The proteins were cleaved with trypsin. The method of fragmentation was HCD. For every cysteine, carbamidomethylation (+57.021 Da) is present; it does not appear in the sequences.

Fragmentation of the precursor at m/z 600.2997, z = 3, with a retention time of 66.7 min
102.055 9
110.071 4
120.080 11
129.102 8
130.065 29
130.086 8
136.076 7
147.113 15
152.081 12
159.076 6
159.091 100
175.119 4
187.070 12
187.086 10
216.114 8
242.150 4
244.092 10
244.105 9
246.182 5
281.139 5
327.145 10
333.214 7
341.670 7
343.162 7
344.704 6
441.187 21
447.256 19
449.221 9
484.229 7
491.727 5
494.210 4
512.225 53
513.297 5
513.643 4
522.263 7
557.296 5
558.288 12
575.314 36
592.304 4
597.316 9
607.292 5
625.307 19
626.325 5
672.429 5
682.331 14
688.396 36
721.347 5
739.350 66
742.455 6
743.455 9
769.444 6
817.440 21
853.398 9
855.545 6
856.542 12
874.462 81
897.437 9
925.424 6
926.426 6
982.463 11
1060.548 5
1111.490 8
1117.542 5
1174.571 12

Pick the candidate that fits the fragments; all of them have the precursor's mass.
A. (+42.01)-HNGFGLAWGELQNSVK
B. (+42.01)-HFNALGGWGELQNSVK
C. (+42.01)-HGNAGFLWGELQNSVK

It's B: (+42.01)-HFNALGGWGELQNSVK.

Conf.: confident, 99%
Labelled peaks: 102.055 = imm. E, 110.071 = imm. H, 120.080 = imm. F, 129.102 = y(1)-H2O, 130.086 = y(1)-NH3, 147.113 = y(1), 152.081 = a(1), 159.076 = internal-GE-CO, 159.091 = imm. W, 187.070 = internal-GE, 242.150 = internal-LQ, 246.182 = y(2), 327.145 = b(2), 333.214 = y(3), 341.670 = b(6)^2, 344.704 = y(6)^2, 441.187 = b(3), 447.256 = y(4), 484.229 = a(4), 491.727 = b(9)^2, 494.210 = b(4)-H2O, 512.225 = b(4), 522.263 = y(9)-NH3^2, 557.296 = y(5)-H2O, 558.288 = y(5)-NH3, 575.314 = y(5), 597.316 = a(5), 607.292 = b(5)-H2O, 625.307 = b(5), 682.331 = b(6), 688.396 = y(6), 721.347 = b(7)-H2O, 739.350 = b(7), 817.440 = y(7), 874.462 = y(8), 897.437 = a(8), 925.424 = b(8), 926.426 = b(8)+i, 982.463 = b(9), 1060.548 = y(9), 1111.490 = b(10), 1117.542 = y(10), 1174.571 = y(11)